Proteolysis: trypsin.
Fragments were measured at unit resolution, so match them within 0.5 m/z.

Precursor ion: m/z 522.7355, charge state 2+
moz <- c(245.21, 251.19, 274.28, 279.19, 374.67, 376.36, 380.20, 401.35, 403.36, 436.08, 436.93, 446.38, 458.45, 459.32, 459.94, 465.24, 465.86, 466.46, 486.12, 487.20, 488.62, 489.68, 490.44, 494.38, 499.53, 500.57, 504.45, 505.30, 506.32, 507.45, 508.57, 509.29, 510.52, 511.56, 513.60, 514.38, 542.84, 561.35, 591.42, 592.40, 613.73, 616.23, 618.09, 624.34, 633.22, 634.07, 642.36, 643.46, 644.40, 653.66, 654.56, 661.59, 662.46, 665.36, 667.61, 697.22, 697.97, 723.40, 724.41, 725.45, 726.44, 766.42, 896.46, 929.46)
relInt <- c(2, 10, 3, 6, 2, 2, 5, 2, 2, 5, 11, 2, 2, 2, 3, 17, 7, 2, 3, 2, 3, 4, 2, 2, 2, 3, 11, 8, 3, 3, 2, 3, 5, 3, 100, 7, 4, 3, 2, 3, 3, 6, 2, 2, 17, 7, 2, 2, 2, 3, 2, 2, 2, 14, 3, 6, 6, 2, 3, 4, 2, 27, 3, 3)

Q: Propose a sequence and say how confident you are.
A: DYTFDEVR
Probability correct: 95%
Could also be: nothing close

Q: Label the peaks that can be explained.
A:
ion	m/z
parent-H2O(2+)	513.60
y6	766.42
y7(2+)	465.24
y5	665.36
a2	251.19
b2	279.19
b3	380.20
b4-H2O	509.29
y7	929.46
y2	274.28
y3	403.36
b5-H2O	624.34
b5	642.36

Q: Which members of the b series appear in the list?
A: b2, b3 and b5.